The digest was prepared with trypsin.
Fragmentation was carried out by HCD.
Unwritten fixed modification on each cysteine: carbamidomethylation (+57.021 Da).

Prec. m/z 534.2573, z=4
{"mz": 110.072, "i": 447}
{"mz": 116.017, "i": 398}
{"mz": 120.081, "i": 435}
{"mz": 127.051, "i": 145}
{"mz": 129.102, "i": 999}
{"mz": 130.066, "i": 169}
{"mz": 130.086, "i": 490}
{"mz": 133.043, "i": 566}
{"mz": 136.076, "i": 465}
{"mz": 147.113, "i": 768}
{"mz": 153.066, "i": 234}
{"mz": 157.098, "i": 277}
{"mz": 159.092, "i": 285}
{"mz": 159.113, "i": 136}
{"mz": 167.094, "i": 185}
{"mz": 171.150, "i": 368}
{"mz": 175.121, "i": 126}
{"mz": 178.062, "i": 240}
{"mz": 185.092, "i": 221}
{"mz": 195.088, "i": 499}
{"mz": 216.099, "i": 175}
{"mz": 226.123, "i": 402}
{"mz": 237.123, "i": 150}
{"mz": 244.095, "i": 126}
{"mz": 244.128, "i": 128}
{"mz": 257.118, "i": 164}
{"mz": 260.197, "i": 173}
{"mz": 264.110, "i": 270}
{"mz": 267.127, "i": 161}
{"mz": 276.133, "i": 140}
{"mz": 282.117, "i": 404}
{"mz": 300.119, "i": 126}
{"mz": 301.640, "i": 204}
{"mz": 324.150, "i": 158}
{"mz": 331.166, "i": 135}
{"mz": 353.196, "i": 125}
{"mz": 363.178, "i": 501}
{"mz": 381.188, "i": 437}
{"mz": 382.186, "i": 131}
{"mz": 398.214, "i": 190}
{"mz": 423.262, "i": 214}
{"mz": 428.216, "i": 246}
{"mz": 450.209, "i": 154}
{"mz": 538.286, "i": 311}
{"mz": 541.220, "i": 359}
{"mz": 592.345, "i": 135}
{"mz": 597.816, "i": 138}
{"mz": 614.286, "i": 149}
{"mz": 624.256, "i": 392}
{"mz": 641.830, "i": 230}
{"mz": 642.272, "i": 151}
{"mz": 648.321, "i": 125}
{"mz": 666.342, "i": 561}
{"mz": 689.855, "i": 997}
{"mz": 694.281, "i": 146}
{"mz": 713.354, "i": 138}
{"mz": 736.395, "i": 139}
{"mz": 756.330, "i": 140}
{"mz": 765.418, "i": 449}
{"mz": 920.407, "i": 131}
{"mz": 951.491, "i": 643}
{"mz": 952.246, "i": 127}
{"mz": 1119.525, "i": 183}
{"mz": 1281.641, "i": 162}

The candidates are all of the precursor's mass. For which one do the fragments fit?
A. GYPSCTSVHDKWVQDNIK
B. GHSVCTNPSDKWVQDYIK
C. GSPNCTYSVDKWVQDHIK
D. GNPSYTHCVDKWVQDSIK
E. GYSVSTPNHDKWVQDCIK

B

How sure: 0.99
Peaks accounted for:
129.102 → y_1-H2O
689.855 → y_11++
147.113 → y_1
951.491 → y_7
133.043 → imm. C(cam)
666.342 → y_5
363.178 → b_4-H2O
195.088 → b_2
130.086 → y_1-NH3
136.076 → imm. Y
765.418 → y_6
110.072 → imm. H
381.188 → b_4
282.117 → b_3
624.256 → b_6-H2O
541.220 → b_5
538.286 → y_4
159.092 → imm. W
157.098 → PS-CO internal
264.110 → b_3-H2O
428.216 → PSDK internal
185.092 → PS internal
423.262 → y_3
167.094 → a_2
216.099 → TN internal
260.197 → y_2
1281.641 → y_10
642.272 → b_6
597.816 → y_9++
244.128 → DK internal
300.119 → PSD internal
353.196 → a_4